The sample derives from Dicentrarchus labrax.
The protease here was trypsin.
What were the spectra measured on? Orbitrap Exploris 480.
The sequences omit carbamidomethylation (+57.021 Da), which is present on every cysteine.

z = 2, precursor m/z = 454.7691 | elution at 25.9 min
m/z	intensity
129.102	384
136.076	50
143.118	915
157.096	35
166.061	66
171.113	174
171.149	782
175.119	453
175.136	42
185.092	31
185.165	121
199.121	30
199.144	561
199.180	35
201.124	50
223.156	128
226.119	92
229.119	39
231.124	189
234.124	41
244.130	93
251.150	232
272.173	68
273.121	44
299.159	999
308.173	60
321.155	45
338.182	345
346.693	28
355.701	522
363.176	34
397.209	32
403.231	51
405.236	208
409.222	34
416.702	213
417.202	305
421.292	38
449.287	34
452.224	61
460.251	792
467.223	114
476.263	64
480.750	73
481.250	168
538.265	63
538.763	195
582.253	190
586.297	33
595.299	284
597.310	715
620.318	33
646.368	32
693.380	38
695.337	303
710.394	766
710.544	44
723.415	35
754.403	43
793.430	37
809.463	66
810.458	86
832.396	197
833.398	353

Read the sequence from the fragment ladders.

Precursor m/z 454.7691 at 2+ works out to 907.524 Da neutral mass.

y series | from C-terminus | start H2O + H+ (19.018):
y1 175.119: +156.101 = R
y3 403.231: +228.112 = a gap that could be D + L/I, or E + V, or M + P
y4 460.251: +57.020 = G
y5 597.310: +137.059 = H
y6 710.394: +113.084 = L/I
y7 809.463: +99.069 = V
Remaining mass between the last y ion and MH+: 99.07 = V

b ions: N-terminus first, starting mass one proton (1.007):
b2 199.144: +198.137 = a gap consistent with V + V
b4 449.287: +250.143 = a gap that could be H + L/I

Sequence with mass gaps: VVLHG<gap 228.112>R. Each L may be isoleucine.

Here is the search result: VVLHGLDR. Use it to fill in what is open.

LD accounts for the 228.112 gap (calc. 228.111).
Its calculated mass is 907.524 Da, and the precursor gives 907.524.

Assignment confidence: 99%
Assigned peaks: y1+ at 175.119, y3+ at 403.231, y4+ at 460.251, y5+ at 597.310, y5++ at 299.159, y6+ at 710.394, y6++ at 355.701, y7+ at 809.463, y7++ at 405.236, b2+ at 199.144, b4+ at 449.287, y2-NH3+ at 273.121, y6-H2O++ at 346.693, a2+ at 171.149, a4+ at 421.292, internal-LD-CO at 201.124, internal-LH-CO at 223.156, internal-LD at 229.119, internal-LH at 251.150, internal-LHG at 308.173
Probably mixed in: AVIDKHIDEYR/3 at m/z 453.57, with b2+ at 171.113, y2+ at 338.182, y3+ at 467.223, y4+ at 582.253, y5+ at 695.337, y6+ at 832.396